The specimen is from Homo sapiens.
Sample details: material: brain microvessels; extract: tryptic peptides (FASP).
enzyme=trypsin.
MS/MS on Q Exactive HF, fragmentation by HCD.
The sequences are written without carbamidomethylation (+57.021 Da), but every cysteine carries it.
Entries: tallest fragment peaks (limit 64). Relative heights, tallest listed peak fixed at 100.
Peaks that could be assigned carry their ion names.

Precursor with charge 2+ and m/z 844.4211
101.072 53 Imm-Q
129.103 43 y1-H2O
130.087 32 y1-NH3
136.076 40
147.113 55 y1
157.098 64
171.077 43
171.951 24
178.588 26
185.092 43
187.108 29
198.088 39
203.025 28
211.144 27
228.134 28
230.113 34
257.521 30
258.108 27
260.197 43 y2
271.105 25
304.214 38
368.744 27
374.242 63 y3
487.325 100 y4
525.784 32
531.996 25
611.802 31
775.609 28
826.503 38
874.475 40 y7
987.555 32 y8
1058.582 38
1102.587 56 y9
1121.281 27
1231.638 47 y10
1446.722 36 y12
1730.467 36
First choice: GSPSQEDLNCIINLK, 0.99
Mods: only the fixed ones
Elemental formula: C70H118N20O26S
Error: +1.8 ppm
Explained intensity: 42%
Bonds covered: 9 of 14
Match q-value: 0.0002
Protein match: Mitogen-activated protein kinase 1 (MAPK1, P28482)
Residues: 245-259
Protein's organism: Homo sapiens
Measured neutral mass: 1686.828 Da
Residues whose order the peaks leave open: G1-P3, S4-Q5, N9-I11